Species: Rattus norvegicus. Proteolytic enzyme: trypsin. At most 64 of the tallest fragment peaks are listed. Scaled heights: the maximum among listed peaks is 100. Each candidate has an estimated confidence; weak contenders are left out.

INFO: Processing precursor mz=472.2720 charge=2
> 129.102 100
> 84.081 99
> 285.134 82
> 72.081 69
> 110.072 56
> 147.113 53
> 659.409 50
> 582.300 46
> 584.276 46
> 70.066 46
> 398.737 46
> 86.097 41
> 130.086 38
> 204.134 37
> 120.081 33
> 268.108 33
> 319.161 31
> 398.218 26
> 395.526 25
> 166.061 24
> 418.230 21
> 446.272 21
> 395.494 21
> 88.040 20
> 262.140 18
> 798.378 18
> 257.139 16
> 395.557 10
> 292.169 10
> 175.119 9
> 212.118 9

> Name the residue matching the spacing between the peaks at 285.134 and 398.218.
Delta = 113.084; match: leucine or isoleucine (L/I) (residue mass 113.084).

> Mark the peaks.
147.113 y1; 204.134 y2; 319.161 y3; 418.230 y4; 659.409 y6; 398.737 y7^2; 285.134 b2; 398.218 b3; 129.102 y1-H2O; 130.086 y1-NH3; 257.139 a2; 72.081 Imm-V; 84.081 Imm-K-NH3; 86.097 Imm-L/I; 110.072 Imm-H; 120.081 Imm-F

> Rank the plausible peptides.
FHIKVN(deam)GK
Confidence: 99%

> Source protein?
RCG31965 (Mup5, A6KDY3), residues 75 to 82.

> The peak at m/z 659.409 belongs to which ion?
Ion: y6. m/z: 659.409. Corresponds to the last 6 residues (IKVNGK), charge 1+.

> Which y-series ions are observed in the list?
y1, y2, y3, y4, y6 and y7.

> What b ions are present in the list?
b2 and b3.